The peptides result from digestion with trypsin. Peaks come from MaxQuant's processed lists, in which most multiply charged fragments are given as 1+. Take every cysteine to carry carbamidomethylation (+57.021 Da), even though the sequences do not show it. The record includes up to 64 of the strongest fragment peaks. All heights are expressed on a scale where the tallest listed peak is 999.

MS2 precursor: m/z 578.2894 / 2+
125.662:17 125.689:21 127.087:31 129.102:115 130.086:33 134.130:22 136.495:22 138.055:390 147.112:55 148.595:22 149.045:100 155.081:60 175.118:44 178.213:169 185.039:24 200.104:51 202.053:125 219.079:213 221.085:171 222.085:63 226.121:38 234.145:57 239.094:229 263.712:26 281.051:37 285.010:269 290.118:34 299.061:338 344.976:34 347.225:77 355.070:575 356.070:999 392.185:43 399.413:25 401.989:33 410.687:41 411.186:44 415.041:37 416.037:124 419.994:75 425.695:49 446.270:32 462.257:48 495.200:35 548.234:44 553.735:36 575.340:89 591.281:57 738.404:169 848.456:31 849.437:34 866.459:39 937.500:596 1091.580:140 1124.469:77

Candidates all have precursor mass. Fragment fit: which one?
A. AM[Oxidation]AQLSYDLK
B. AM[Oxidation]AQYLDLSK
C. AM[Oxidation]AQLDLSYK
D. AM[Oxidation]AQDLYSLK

Option: B; peptide: AM[Oxidation]AQYLDLSK. Looking at matched b and y ions, we get 6 for A, 10 for B, 6 for C and 7 for D.

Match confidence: 0.99
Peaks accounted for: 129.10 -> y1-H2O, 130.09 -> y1-NH3, 147.11 -> y1, 155.08 -> b2-CH4SO, 219.08 -> b2, 226.12 -> b3-CH4SO, 234.15 -> y2, 290.12 -> b3, 347.23 -> y3, 392.19 -> internal YLD, 462.26 -> y4, 575.34 -> y5, 738.40 -> y6, 848.46 -> y7-H2O, 849.44 -> y7-NH3, 866.46 -> y7, 937.50 -> y8